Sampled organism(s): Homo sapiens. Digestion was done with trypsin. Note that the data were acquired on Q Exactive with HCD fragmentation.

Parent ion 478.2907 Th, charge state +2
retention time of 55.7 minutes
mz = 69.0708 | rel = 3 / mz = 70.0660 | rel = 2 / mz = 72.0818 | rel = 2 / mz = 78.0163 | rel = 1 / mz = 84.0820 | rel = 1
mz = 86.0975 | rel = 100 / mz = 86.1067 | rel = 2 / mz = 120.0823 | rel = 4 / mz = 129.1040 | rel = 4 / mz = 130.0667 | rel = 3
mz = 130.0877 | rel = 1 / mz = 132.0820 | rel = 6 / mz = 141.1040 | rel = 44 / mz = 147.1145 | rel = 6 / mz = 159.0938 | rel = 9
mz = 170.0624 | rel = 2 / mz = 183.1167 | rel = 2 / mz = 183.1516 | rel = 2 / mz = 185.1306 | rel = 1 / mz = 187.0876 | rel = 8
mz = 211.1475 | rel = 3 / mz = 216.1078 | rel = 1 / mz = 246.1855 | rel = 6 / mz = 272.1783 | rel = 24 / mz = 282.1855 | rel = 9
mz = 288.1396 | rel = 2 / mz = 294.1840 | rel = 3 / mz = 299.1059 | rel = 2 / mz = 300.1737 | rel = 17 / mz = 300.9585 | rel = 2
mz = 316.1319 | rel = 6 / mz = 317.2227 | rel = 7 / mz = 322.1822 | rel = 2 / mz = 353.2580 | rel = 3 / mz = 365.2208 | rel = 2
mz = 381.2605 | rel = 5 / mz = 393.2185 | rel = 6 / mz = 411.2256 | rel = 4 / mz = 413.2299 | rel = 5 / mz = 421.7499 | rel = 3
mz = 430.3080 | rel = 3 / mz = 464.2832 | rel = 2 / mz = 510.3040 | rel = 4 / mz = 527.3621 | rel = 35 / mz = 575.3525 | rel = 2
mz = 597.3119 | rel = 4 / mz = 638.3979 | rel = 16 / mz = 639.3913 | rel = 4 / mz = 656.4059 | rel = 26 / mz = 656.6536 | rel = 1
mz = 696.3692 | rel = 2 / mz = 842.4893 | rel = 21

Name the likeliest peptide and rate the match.
1. IWEPLAVK [0.99]

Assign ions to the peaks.
immonium P (70.0660), immonium V (72.0818), immonium K-NH3 (84.0820), immonium L/I (86.0975), y1-H2O (129.1040), y1-NH3 (130.0877), y1 (147.1145), immonium W (159.0938), internal PL-CO (183.1516), internal LA (185.1306), internal PL (211.1475), y2 (246.1855), a2 (272.1783), internal PLA (282.1855), internal WE-CO (288.1396), b2 (300.1737), internal WE (316.1319), y3 (317.2227), y7-NH3^2+ (413.2299), y7^2+ (421.7499), y4 (430.3080), y5 (527.3621), y6-H2O (638.3979), y6 (656.4059), y7 (842.4893)

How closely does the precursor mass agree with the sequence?
The theoretical value, m/z 478.2842, yields a relative error of +13.6 ppm.

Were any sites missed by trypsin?
Zero missed sites.

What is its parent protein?
T-complex protein 1 subunit gamma (CCT3, P49368), residues 495 to 502.

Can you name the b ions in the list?
b2.